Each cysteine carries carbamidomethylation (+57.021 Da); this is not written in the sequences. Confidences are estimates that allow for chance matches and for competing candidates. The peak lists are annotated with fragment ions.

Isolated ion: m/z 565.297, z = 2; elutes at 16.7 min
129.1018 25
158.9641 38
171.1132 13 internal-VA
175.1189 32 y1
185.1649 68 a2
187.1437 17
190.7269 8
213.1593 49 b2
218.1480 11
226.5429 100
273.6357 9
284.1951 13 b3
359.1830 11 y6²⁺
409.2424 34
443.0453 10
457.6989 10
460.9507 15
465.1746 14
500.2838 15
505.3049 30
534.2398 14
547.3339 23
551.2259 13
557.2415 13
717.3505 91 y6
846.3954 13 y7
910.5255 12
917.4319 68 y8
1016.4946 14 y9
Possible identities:
1) IVAEPTSEQR 99%
Modified residues: none
Calculated mass: 1128.5775 Da
Share of listed intensity explained: 48%
Bond coverage: 5 of 9
Observed mass: 1128.579 Da
Order taken from the database: P5-Q9

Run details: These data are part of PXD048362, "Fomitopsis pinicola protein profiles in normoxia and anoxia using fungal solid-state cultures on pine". The sample derives from Fomitopsis pinicola. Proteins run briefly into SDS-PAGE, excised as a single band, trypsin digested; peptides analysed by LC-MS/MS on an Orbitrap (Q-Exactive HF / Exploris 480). Protease used: trypsin. The mass spectrometer used for acquisition was Orbitrap Exploris 480.